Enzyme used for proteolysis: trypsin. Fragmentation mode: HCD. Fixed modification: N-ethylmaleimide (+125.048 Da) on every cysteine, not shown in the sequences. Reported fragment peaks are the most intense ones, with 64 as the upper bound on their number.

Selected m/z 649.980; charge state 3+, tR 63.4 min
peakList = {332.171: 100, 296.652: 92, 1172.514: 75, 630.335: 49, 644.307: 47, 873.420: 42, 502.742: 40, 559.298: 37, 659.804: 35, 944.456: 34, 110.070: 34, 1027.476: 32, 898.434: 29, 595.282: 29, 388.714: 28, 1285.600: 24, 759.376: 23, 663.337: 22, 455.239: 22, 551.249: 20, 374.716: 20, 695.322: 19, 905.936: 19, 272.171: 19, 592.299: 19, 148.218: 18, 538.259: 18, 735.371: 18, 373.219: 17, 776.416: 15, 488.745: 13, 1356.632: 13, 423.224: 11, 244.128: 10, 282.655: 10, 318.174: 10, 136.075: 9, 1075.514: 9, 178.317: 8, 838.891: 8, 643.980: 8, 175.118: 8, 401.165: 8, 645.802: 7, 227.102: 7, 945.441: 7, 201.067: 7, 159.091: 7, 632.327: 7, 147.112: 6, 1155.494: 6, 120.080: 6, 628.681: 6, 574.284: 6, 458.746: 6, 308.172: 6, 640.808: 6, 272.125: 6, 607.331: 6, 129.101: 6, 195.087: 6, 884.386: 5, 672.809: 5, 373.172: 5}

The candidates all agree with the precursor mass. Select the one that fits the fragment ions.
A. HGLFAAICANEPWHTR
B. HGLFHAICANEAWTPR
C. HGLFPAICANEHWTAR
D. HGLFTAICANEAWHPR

(B)
How many b and y ions does each candidate match? 5 for A, 28 for B, 5 for C and 7 for D.

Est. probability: 99%
Ion assignments: 110.070 imm H | 120.080 imm F | 159.091 imm W | 175.118 y1 | 195.087 b2 | 272.171 y2 | 296.652 b5(2+) | 308.172 b3 | 332.171 b6(2+) | 373.219 y3 | 388.714 b7(2+) | 455.239 b4 | 502.742 b8(2+) | 538.259 b9(2+) | 559.298 y4 | 574.284 b5-18 | 592.299 b5 | 595.282 b10(2+) | 630.335 y5 | 643.980 precursor-18(3+) | 644.307 precursor-17(3+) | 659.804 b11(2+) | 663.337 b6 | 695.322 b12(2+) | 759.376 y6 | 776.416 b7 | 838.891 b14(2+) | 873.420 y7 | 905.936 y15(2+) | 944.456 y8 | 1075.514 b9 | 1155.494 y9-17 | 1172.514 y9 | 1285.600 y10 | 1356.632 y11